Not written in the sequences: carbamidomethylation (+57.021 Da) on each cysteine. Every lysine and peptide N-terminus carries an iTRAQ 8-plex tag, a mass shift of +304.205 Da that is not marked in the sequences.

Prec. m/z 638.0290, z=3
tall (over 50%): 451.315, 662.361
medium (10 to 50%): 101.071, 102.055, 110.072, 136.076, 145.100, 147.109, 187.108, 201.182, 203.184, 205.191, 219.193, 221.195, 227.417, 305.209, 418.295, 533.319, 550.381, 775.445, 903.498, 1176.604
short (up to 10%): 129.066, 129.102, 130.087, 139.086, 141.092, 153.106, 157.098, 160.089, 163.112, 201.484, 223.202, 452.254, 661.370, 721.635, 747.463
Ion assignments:
- 451.32: y1
- 550.38: y2
- 418.30: b1
- 533.32: b2
- 662.36: b3
- 775.45: b4
- 903.50: b5
- 1176.60: b8
- 187.11: VS internal
- 101.07: imm. Q
- 102.06: imm. E
- 305.21: tag ion
Possible sequences: {"LDELQASDVSVK": 0.99}
Mass error: -6.4 ppm
Intensity explained: 58%
Bonds covered: 8 of 11
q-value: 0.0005
Measured neutral mass: 1911.065 Da
Order not shown by the fragments: A6-D8, V9-S10

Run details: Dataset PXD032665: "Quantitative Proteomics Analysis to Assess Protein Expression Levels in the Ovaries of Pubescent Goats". Sample source (organism): Capra hircus. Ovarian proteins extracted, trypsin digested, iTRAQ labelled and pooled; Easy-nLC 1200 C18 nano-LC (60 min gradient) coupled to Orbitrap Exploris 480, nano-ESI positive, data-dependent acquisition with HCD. Experimental condition: strain: Anhui white goat; material: ovary; itraq mix: prepubertal and pubertal ovaries. The digest was prepared with trypsin.